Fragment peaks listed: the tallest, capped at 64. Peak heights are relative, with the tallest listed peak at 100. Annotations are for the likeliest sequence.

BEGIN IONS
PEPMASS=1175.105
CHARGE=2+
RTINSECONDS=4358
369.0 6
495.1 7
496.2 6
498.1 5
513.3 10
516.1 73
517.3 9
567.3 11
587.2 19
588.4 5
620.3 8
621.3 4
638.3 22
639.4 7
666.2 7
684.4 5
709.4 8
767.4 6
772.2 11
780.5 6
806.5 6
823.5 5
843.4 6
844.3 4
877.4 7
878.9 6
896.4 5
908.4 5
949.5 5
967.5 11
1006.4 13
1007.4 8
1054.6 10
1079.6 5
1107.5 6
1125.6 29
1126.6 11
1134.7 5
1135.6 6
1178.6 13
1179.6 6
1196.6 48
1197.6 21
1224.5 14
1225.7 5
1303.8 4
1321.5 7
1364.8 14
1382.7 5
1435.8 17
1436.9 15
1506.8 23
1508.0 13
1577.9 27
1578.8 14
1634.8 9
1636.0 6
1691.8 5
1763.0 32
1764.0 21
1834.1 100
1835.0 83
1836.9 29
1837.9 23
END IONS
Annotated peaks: 516.1 y5, 587.2 y6, 772.2 y9, 843.4 y10, 1224.5 y15, 1382.7 y17, 1836.9 y23, 513.3 b5, 967.5 b11, 1054.6 b12, 1125.6 b13, 1196.6 b14, 1364.8 b16, 1435.8 b17, 1506.8 b18, 1577.9 b19, 1634.8 b20, 1691.8 b21, 1763.0 b22, 1834.1 b23, 498.1 y5-H2O, 1135.6 y14-H2O, 949.5 b11-H2O, 1107.5 b13-H2O, 1178.6 b14-H2O, 517.3 y5 M+1, 588.4 y6 M+1, 844.3 y10 M+1, 1126.6 b13 M+1, 1197.6 b14 M+1, 1225.7 y15 M+1, 1436.9 b17 M+1, 1508.0 b18 M+1, 1578.8 b19 M+1, 1636.0 b20 M+1, 1764.0 b22 M+1, 1835.0 b23 M+1, 1837.9 y23 M+1
ID: KLATVPTGGAASAAPAAAAGGAAPAAEE
Assignment confidence: firm, 99%
Chemical formula: C100H165N29O36
Monoisotopic mass: 2348.1972 Da
Bond coverage: 13 of 27
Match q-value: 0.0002
Protein match: Large ribosomal subunit protein P2A (rpp201, P08094)
Species: Schizosaccharomyces pombe

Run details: This sample is of Schizosaccharomyces pombe OY26 origin. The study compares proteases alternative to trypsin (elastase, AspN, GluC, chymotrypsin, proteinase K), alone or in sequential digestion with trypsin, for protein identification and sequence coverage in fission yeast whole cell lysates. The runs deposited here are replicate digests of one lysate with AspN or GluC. Experimental condition: strain: oy26; material: whole cell lysate; extract: in-gel digest with GluC. Cleaved with Glu-C. Mass spectrometer: LTQ Orbitrap Elite. Fragmentation method: CID. Low-resolution MS/MS; allow 0.5 m/z on fragment masses.